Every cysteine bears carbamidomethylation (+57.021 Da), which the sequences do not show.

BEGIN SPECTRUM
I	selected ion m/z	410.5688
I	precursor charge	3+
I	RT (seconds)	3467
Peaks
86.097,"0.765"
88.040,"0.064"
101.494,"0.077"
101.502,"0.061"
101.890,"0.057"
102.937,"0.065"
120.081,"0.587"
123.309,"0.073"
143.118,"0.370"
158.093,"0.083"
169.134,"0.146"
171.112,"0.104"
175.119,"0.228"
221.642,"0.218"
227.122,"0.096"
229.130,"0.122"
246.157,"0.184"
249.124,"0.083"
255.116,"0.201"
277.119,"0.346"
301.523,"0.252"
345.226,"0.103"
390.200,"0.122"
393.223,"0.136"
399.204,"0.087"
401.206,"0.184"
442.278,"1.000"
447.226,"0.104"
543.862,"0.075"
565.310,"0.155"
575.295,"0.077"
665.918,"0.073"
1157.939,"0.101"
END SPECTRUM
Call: AVFELIDPVAR
Est. probability: 99%
Not ruled out: nothing close
PTMs: none; Formula: C57H92N14O16; Precursor error: +2.4 ppm; Explained intensity: 70%; Neutral mass: 1228.685 Da
Annotation:
- y1, 175.12
- y2, 246.16
- y3, 345.23
- y4, 442.28
- y4++, 221.64
- b2, 171.11
- b4, 447.23
- y1-NH3, 158.09
- y2-NH3, 229.13
- a2, 143.12
- internal FE-CO, 249.12
- internal FE, 277.12
- internal FEL, 390.20
- Imm-L/I, 86.10
- Imm-D, 88.04
- Imm-F, 120.08

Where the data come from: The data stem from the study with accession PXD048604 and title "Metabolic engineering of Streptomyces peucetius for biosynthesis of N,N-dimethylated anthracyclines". Sampled organism(s): Streptomyces peucetius subsp. caesius. Enzyme used for proteolysis: trypsin. Spectra from Q Exactive HF, fragmentation method HCD.